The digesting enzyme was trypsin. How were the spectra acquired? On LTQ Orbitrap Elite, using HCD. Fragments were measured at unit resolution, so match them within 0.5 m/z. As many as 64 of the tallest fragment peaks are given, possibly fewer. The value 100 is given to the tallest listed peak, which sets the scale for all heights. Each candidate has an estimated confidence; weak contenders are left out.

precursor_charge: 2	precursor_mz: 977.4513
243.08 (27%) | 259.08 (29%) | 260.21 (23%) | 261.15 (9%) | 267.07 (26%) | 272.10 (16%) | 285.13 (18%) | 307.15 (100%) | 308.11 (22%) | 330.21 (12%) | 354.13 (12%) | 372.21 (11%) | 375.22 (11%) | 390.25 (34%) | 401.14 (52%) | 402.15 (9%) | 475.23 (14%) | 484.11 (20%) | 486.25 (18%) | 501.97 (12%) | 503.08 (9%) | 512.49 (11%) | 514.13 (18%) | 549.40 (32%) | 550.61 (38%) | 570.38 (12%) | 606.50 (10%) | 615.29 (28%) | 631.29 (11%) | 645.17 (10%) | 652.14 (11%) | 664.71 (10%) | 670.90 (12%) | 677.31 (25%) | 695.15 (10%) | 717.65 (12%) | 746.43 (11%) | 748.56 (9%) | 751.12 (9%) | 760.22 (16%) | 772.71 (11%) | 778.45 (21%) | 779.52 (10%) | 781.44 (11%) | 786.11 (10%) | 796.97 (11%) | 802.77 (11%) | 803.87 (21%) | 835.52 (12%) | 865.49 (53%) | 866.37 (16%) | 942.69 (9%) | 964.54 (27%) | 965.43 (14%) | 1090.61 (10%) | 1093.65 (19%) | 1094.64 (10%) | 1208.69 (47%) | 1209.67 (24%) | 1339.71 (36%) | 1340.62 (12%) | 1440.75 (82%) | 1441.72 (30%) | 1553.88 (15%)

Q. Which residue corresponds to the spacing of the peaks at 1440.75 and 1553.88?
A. The spacing of 113.13 matches leucine or isoleucine (L/I), whose residue mass is 113.08.

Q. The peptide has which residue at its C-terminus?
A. Lysine, K.

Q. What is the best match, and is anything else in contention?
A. AAEEITMDEVSTGASSDLK (prob. 99%)

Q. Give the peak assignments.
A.
1440.75  y14
865.49  y9
401.14  b4
1208.69  y12
1339.71  y13
549.40  y5
1441.72  y14 isotope
615.29  b6
964.54  y10
677.31  y7
1209.67  y12 isotope
778.45  y8
1093.65  y11
514.13  b5
486.25  a5
272.10  b3
866.37  y9 isotope
1553.88  y15
965.43  y10 isotope
1340.62  y13 isotope
375.22  y3
746.43  b7
779.52  y8 isotope
1094.64  y11 isotope
402.15  b4 isotope

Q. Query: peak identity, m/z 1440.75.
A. The peak at m/z 1440.75 is the ion y14, which here means the last 14 residues (TMDEVSTGASSDLK), charge 1+.

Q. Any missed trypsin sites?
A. Missed cleavages: none.